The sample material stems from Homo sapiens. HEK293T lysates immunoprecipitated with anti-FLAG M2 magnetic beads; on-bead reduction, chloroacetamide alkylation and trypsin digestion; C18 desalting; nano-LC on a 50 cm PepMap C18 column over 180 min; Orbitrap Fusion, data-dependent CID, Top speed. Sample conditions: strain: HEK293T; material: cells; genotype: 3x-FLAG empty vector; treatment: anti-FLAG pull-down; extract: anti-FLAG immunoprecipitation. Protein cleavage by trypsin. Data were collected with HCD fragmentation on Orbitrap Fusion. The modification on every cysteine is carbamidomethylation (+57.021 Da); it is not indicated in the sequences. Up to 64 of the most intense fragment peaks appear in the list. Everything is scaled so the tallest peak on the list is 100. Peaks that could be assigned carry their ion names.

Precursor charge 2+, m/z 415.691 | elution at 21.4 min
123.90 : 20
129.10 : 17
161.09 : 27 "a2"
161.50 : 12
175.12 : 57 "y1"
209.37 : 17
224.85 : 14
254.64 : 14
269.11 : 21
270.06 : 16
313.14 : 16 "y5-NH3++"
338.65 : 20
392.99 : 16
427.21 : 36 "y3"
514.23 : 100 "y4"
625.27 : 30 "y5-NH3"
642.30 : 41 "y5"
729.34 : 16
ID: TSQSHDR
Confidence: confident
Alternatives: none close
PTMs: none
Matched intensity: 63%
Cleavages seen: 4 of 6
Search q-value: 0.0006
Organism: Homo sapiens
Observed mass: 829.367 Da